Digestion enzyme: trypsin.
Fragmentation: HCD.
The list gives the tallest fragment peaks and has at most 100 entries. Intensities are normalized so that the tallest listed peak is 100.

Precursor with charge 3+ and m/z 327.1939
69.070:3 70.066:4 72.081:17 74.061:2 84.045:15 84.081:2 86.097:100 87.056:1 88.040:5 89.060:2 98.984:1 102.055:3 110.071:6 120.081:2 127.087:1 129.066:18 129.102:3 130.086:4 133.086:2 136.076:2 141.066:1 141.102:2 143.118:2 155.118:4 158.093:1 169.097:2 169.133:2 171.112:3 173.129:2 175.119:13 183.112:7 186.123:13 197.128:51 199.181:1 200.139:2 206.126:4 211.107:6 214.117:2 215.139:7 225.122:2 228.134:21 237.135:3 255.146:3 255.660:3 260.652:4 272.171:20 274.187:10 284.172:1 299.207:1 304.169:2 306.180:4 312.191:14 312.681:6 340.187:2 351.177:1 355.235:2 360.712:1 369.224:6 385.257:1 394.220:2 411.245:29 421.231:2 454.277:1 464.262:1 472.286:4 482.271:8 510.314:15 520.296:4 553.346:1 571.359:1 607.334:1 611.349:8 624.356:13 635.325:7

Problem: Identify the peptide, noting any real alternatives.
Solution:
- EILNVHVR - confident, 99%

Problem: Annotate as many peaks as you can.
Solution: 72.081 imm V | 84.045 imm E-H2O | 86.097 imm L/I | 87.056 imm N | 102.055 a1 | 110.071 imm H | 158.093 y1-NH3 | 175.119 y1 | 186.123 int NV-CO | 200.139 int LN-CO | 206.126 y3 2+ | 214.117 int NV | 215.139 a2 | 225.122 b2-H2O | 228.134 int LN | 237.135 int VH | 255.660 y4 2+ | 274.187 y2 | 304.169 y5-NH3 2+ | 312.681 y5 2+ | 351.177 int NVH | 360.712 y6-NH3 2+ | 369.224 y6 2+ | 394.220 y3-NH3 | 411.245 y3 | 464.262 int LNVH | 510.314 y4 | 607.334 y5-NH3 | 624.356 y5

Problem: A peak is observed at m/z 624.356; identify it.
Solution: The peak at m/z 624.356 belongs to y5, i.e. the last 5 residues (NVHVR), charge 1+.

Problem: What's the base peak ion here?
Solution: At m/z 86.097 the ion is imm L/I, which denotes the immonium ion of leucine or isoleucine.